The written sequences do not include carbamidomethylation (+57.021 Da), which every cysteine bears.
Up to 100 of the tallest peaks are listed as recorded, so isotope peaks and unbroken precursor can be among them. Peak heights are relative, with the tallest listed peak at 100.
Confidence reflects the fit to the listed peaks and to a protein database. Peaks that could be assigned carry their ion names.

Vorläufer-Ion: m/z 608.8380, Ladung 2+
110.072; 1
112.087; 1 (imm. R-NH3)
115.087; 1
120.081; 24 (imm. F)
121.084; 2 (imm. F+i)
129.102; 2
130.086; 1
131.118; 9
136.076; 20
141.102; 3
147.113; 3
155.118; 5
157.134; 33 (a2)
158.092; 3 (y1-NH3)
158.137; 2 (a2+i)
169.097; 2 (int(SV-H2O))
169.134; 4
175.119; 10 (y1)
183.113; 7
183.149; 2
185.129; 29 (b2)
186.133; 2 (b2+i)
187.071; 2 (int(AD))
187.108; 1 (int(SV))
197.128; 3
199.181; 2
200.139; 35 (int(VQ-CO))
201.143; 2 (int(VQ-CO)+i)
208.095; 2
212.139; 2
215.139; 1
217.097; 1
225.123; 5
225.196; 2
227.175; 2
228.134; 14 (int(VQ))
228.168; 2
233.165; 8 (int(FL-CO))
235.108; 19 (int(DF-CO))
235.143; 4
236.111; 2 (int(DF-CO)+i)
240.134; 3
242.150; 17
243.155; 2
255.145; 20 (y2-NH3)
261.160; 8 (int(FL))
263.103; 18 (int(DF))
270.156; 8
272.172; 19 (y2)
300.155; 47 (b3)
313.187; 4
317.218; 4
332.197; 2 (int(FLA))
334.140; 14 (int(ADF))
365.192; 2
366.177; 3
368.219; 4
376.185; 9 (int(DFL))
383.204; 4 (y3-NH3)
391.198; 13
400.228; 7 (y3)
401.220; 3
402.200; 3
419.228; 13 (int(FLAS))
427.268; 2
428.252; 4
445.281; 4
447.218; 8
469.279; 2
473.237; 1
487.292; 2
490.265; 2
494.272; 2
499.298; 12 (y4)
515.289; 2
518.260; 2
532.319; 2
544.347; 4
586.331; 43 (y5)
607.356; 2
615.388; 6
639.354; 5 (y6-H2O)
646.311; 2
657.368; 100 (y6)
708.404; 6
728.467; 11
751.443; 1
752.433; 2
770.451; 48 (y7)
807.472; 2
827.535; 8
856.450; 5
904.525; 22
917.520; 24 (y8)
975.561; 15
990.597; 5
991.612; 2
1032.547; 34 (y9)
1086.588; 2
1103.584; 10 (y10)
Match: LADFLASVQPR [99%]
Precursor error: +0.2 ppm
Explained intensity: 69%
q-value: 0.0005
Order not shown by the fragments: none

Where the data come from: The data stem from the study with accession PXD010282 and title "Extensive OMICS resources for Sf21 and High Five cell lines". The study's record names Spodoptera frugiperda and Trichoplusia ni. The sample: strain: Sf21; material: cells; extract: tryptic peptides, high pH reversed-phase prefractionated; method: MaxQuant Andromeda peak list, HCD FTMS. The digest was prepared with trypsin. Fragment m/z values are singly charged equivalents where a charge could be assigned, and as recorded otherwise.